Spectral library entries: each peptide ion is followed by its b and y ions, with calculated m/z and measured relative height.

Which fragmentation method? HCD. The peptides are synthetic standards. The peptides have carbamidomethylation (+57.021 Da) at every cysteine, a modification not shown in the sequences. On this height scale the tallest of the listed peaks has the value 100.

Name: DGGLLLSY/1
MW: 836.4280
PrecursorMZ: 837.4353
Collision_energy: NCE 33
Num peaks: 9
182.0812 3 y1
230.0771 45 b3
269.1132 14 y2
343.1612 100 b4
382.1973 2 y3
456.2453 41 b5
495.2813 2 y4
569.3293 6 b6
656.3614 2 b7

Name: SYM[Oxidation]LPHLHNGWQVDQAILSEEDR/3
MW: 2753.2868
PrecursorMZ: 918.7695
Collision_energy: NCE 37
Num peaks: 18
175.1190 100 y1
251.1026 32 b2
290.1459 36 y2
398.1380 60 b3
419.1885 26 y3
548.2311 11 y4
555.2635 10 b9^2+
583.7742 22 b10^2+
635.2631 87 y5
676.8138 13 b11^2+
740.8431 22 b12^2+
748.3472 96 y6
861.4312 83 y7
932.4683 67 y8
1060.5270 63 y9
1166.5411 10 b10
1175.5538 70 y10
1274.6223 39 y11

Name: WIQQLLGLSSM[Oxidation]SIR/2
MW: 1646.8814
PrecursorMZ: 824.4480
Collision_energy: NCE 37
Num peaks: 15
175.1190 38 y1
288.2030 10 y2
300.1707 65 b2
375.2350 20 y3
428.2292 45 b3
556.2878 18 b4
609.3025 10 y5
669.3719 10 b5
696.3345 45 y6
809.4186 22 y7
866.4400 100 y8
979.5241 70 y9
1092.6082 32 y10
1220.6667 18 y11
1348.7253 10 y12

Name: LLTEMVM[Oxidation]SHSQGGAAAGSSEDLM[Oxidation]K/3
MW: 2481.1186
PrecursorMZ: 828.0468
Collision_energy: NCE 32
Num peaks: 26
147.1128 23 y1
227.1754 100 b2
294.1482 37 y2
328.2231 20 b3
407.2323 28 y3
457.2657 8 b4
522.2592 25 y4
651.3018 17 y5
694.3209 8 b13^2+
712.8198 8 y15^2+
729.8394 9 b14^2+
738.3339 18 y6
781.3492 15 y16^2+
825.3658 23 y7
882.3873 64 y8
898.3829 20 y18^2+
916.4193 15 b19^2+
947.9171 20 y19^2+
953.4244 49 y9
1013.4374 21 y20^2+
1024.4615 31 y10
1095.4987 11 y11
1128.4825 37 y22^2+
1145.5330 23 b10
1209.5416 23 y13
1424.6322 13 y15

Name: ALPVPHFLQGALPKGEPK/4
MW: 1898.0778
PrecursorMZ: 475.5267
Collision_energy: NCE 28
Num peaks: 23
147.1128 5 y1
185.1284 20 b2
244.1656 27 y2
328.1923 10 y6^2+
384.7343 2 y7^2+
448.7636 3 y9^2+
474.6015 10 y13^3+
506.9524 100 y14^3+
512.7929 6 y10^2+
539.9752 4 y15^3+
558.3246 3 y5
566.3191 2 b11^2+
569.3350 7 y11^2+
572.3262 24 y16^3+
642.8691 12 y12^2+
655.3774 19 y6
711.3986 8 y13^2+
759.9250 57 y14^2+
768.4614 2 y7
809.4592 2 y15^2+
896.5200 5 y9
1024.5786 3 y10
1060.5939 4 b10

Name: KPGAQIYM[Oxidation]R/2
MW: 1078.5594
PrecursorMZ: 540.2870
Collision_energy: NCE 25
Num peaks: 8
175.1190 3 y1
226.1550 20 b2
354.2136 3 b4
476.2395 100 y8^2+
598.3018 3 y4
726.3604 3 y5
854.4189 23 y7
951.4717 33 y8

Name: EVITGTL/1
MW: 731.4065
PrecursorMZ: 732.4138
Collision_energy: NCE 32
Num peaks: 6
229.1183 100 b2
233.1496 30 y2
342.2024 23 b3
391.2187 23 y4
443.2500 30 b4
504.3028 20 y5

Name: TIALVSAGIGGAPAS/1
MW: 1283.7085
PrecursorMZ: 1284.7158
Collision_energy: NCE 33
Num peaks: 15
215.1390 25 b2
274.1397 88 y3
286.1761 100 b3
345.1768 8 y4
399.2602 65 b4
459.2198 3 y6
498.3286 19 b5
585.3607 6 b6
629.3253 4 y8
656.3978 3 b7
713.4192 23 b8
787.3945 2 y10
826.5033 3 b9
883.5247 2 b10
940.5462 3 b11

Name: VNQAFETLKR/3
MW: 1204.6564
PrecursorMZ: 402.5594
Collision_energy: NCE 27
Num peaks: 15
175.1190 36 y1
214.1186 36 b2
259.1765 8 y4^2+
303.2139 20 y2
323.6978 19 y5^2+
342.1772 8 b3
397.2320 86 y6^2+
416.2980 22 y3
432.7505 69 y7^2+
496.7798 36 y8^2+
517.3456 59 y4
553.8013 88 y9^2+
646.3882 88 y5
793.4567 100 y6
864.4938 76 y7

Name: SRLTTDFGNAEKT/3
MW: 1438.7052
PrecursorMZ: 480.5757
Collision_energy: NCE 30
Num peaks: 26
120.0655 31 y1
224.6237 2 y4^2+
229.6397 2 b4^2+
244.1404 4 b2
248.1605 28 y2
280.1635 2 b5^2+
281.6452 2 y5^2+
337.6770 7 b6^2+
357.2245 4 b3
377.2031 11 y3
383.6901 7 y7^2+
411.2112 3 b7^2+
439.7220 3 b8^2+
448.2402 25 y4
458.2722 13 b4
532.2620 3 b10^2+
559.3198 10 b5
562.2831 18 y5
619.3046 39 y6
674.3468 100 b6
766.3730 8 y7
821.4152 8 b7
878.4366 13 b8
881.4000 3 y8
992.4796 4 b9
1192.5593 2 b11

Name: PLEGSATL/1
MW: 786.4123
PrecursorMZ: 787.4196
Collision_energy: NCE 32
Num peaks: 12
211.1441 100 b2
233.1496 18 y2
304.1867 3 y3
340.1867 100 b3
391.2187 2 y4
397.2082 51 b4
448.2402 4 y5
484.2402 44 b5
555.2773 36 b6
577.2828 16 y6
656.3250 28 b7
690.3668 5 y7

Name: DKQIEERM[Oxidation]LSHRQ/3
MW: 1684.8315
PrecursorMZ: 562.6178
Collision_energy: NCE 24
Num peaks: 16
147.0764 2 y1
244.1292 21 b2
372.1878 11 b3
440.2365 2 y3
472.2482 7 y7^2+
485.2718 4 b4
523.7504 2 b8^2+
527.2685 6 y4
536.7695 23 y8^2+
580.2924 6 b9^2+
601.2908 22 y9^2+
614.3144 6 b5
623.8085 2 b10^2+
657.8328 52 y10^2+
721.8621 100 y11^2+
770.3884 1 b12^2+

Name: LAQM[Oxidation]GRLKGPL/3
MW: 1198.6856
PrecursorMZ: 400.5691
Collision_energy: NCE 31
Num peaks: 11
132.1019 19 y1
185.1284 25 b2
229.1547 46 y2
286.1761 34 y3
370.7425 4 y7^2+
414.2711 8 y4
444.2602 17 y8^2+
508.2895 37 y9^2+
543.8080 100 y10^2+
740.4777 17 y7
887.5131 15 y8